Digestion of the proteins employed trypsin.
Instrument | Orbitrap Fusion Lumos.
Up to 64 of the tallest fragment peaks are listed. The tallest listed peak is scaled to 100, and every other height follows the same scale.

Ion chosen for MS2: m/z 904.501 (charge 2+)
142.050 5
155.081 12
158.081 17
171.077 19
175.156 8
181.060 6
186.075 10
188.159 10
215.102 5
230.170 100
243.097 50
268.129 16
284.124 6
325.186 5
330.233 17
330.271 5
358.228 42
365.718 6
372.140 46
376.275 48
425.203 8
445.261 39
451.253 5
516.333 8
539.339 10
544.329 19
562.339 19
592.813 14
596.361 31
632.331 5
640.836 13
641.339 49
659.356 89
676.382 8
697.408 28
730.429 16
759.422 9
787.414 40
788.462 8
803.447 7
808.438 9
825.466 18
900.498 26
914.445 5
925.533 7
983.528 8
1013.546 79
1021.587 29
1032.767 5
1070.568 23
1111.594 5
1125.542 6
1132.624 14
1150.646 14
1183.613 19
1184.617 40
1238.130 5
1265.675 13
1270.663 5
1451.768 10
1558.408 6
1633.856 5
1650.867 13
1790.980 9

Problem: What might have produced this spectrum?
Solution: (tmt)-QSVDQPVQTGYK(tmt) [confident, 99%]

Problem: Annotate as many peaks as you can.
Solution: 376.275 y1, 539.339 y2, 596.361 y3, 697.408 y4, 825.466 y5, 1021.587 y7, 358.228 b1, 445.261 b2, 544.329 b3, 659.356 b4, 787.414 b5, 983.528 b7, 1111.594 b8, 808.438 y5-NH3, 1132.624 y8-NH3, 641.339 b4-H2O, 330.233 a1, 516.333 a3, 759.422 a5, 215.102 internal VD, 325.186 internal QPV, 230.170 whole tag

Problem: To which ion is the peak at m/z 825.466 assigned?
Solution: m/z 825.466 is y5: the last 5 residues (QTGYK), charge 1+.

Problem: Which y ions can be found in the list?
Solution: y1, y2, y3, y4, y5 and y7.

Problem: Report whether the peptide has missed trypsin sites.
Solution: Zero.